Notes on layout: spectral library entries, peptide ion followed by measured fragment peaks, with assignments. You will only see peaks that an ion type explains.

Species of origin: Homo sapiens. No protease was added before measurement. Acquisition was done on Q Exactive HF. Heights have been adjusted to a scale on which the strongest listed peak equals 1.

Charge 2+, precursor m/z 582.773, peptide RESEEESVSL
946.411 [0.689] = b8
918.418 [0.663] = a8
847.342 [0.662] = b7
829.331 [0.542] = b7-H2O
760.310 [0.237] = b6
631.268 [0.128] = b5
502.227 [0.059] = b4
219.134 [1.000] = y2
201.124 [0.139] = y2-H2O
187.108 [0.059] = SV internal
159.113 [0.061] = SV-CO internal
132.102 [0.444] = y1
102.055 [0.114] = immonium E
86.097 [0.429] = immonium L/I
84.045 [0.104] = immonium E-H2O
Conf.: 99%